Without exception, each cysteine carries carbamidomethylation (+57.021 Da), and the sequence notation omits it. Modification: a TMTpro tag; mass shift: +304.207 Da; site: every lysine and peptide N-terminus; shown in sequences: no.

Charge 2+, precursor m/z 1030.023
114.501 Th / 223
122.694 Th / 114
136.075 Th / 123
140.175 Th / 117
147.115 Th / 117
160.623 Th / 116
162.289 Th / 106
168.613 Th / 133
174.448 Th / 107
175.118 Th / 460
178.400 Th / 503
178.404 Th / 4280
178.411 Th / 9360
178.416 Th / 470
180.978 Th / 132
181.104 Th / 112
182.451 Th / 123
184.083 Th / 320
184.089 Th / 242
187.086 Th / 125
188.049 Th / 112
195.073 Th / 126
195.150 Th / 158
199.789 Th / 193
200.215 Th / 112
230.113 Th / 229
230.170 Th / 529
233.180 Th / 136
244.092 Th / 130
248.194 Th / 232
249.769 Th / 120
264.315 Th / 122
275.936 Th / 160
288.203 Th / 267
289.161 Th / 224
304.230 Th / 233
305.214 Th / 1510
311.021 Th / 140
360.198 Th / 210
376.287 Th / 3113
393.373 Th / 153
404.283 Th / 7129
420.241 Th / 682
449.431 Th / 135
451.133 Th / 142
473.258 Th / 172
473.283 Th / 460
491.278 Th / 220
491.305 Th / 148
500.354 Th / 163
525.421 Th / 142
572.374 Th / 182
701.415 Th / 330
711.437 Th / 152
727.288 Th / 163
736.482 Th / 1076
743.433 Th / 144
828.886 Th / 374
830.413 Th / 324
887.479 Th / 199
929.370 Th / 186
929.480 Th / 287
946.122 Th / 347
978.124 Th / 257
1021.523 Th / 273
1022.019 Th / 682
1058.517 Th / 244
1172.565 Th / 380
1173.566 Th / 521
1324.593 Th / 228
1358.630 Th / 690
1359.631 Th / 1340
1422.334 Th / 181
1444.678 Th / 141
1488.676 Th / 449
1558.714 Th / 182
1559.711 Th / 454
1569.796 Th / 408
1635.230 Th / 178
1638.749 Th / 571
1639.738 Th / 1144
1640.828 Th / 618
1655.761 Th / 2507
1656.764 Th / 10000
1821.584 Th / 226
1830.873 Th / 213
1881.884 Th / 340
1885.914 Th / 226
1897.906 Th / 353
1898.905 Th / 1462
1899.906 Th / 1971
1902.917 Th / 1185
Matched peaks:
y1	175.118
y2	289.161
cleaved tag	305.214
y3	360.198
a1	376.287
b1	404.283
y4	473.283
b3	572.374
b4	701.415
y7	830.413
b6	887.479
y8	929.480
y9	1058.517
y10	1172.565
y10 13C	1173.566
y12	1358.630
y14	1558.714
y15	1655.761
Peptide call: VPAEGENEVNNELANR (almost certain)
Monoisotopic mass: 2058.0303 Da
Intensity explained: 29%
Bonds covered: 12 of 15
Protein: CYFIP-related Rac1 interactor B (CYRIB, Q9NUQ9)
Position in protein: 171-186
Species: Homo sapiens
Specificity: one end was not made by the enzyme

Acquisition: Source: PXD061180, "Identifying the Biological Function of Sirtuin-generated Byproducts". Material from Homo sapiens was analysed. Experimental condition: strain: HCT116; material: cell lysate; extract: soluble fraction after 48-58 °C heat gradient; multiplexed treatments: water control, O-acetyl-ADP-ribose, ADP-ribose, nicotinamide, NAD, AMP (1 mM each). Proteolytic enzyme: trypsin. Mass spectrometer: Orbitrap Fusion Lumos. Fragmentation method: HCD.